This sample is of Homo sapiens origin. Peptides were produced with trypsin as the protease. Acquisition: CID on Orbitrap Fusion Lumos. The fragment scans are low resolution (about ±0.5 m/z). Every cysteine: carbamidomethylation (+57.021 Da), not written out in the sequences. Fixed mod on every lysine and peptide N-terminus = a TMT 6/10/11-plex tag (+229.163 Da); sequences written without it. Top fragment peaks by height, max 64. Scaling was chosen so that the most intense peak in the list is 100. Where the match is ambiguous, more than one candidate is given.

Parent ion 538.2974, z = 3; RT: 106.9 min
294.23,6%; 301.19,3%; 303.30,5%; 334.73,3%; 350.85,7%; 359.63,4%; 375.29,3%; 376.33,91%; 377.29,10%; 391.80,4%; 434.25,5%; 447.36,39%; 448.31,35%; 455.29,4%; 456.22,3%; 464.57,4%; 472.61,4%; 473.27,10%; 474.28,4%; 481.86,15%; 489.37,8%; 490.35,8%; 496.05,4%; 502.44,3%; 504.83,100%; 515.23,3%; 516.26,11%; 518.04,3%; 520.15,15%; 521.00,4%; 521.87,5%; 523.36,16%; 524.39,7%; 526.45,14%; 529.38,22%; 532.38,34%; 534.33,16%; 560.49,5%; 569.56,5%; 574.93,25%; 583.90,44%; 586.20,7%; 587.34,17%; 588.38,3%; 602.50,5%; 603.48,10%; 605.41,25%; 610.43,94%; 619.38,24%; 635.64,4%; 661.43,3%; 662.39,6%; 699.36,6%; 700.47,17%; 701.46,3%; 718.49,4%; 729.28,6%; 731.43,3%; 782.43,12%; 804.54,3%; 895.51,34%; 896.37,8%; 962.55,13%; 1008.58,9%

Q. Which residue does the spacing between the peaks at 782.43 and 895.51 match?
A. Taking the difference yields 113.08, in agreement with leucine or isoleucine (L/I), residue mass 113.08.

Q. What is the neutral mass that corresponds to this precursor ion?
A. 1611.870 Da, found by subtracting 1.00728 from the m/z and multiplying the difference by 3.

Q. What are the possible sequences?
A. CYNDLLASAK 99%

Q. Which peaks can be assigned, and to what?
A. 504.83 = b6^2; 610.43 = b9-H2O^2; 376.33 = y1; 583.90 = b8^2; 447.36 = y2; 895.51 = b5; 532.38 = precursor-H2O^3; 574.93 = b8-H2O^2; 605.41 = y4; 619.38 = b9^2; 700.47 = y5-H2O; 587.34 = y4-H2O; 534.33 = y3; 782.43 = b4; 377.29 = y1 isotope; 603.48 = y9-H2O^2; 1008.58 = b6; 896.37 = b5 isotope; 718.49 = y5

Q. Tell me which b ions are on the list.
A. b4, b5, b6, b8 and b9.

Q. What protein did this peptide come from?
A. Centrosomal protein of 55 kDa (CEP55, Q53EZ4), residues 236 to 245.

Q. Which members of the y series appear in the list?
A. y1, y2, y3, y4 and y5.